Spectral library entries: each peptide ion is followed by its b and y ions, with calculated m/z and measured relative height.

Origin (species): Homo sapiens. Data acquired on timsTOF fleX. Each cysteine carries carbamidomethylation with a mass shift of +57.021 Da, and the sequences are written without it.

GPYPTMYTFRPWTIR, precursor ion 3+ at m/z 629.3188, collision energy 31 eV
516.245	100	b5
784.906	15	y12(2+)
810.349	38	b7
866.437	68	y13(2+)
1076.600	85	y8

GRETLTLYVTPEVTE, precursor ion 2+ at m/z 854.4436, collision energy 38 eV
774.388	50	y7
934.499	48	b8
937.451	40	y8
1033.568	100	b9
1134.615	47	b10

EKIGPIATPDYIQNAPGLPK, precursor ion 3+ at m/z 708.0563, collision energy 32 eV
593.311	100	b11(2+)
824.462	40	y8
937.547	35	y9
1022.552	16	b10
1185.615	81	b11

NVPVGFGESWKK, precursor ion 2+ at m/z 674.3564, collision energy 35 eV
800.394	68	b8
881.452	49	y7
887.426	59	b9
938.473	66	y8
1037.542	68	y9
1134.594	100	y10

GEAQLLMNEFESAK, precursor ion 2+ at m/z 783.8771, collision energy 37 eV
824.378	38	y7
857.419	46	b8
955.419	56	y8
986.461	29	b9
1068.503	100	y9
1181.587	53	y10

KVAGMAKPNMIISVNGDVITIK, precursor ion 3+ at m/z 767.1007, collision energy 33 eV
558.307	1	b6
688.424	3	y6
720.907	3	b14(2+)
777.928	9	b15(2+)
783.455	2	b8
859.488	6	y8
863.953	5	b17(2+)
897.497	2	b9
907.016	12	y17(2+)
913.487	8	b18(2+)
958.557	24	y9
970.029	12	b19(2+)
972.536	2	y18(2+)
1001.047	9	y19(2+)
1020.553	13	b20(2+)
1028.538	3	b10
1036.566	46	y20(2+)
1045.589	100	y10
1077.095	4	b21(2+)
1086.100	3	y21(2+)
1141.622	3	b11
1158.673	8	y11
1271.757	12	y12

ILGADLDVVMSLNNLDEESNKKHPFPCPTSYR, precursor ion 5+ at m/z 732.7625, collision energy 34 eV
880.398	40	y7
896.509	36	b9
924.447	100	y15(2+)
1027.549	35	b10
1046.481	98	y17(2+)

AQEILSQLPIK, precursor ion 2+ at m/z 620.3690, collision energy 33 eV
798.508	10	y7
883.488	25	b8
911.592	45	y8
980.541	28	b9
1040.635	100	y9
1093.625	20	b10

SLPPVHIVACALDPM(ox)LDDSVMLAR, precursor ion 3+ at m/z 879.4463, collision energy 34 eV
632.307	60	y11(2+)
865.952	78	b16(2+)
906.435	56	y8
914.546	66	b9
923.466	78	b17(2+)
946.949	34	y17(2+)
1019.519	100	y9
1024.495	49	b19(2+)
1074.029	44	b20(2+)
1074.576	53	b10
1263.607	15	y11

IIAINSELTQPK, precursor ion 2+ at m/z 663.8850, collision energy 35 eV
802.430	7	y7
916.473	25	y8
955.546	28	b9
1029.557	100	y9
1083.604	64	b10
1100.595	44	y10

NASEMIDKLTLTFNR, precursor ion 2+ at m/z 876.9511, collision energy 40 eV
761.313	100	b7
864.494	90	y7
889.408	65	b8
992.589	50	y8
1002.492	87	b9
1103.540	40	b10
1107.616	47	y9
1220.700	57	y10

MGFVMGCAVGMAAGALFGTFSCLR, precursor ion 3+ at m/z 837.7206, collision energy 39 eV
840.403	31	y7
953.404	40	b9
987.472	91	y8
1010.426	37	b10
1100.556	100	y9
1212.503	31	b12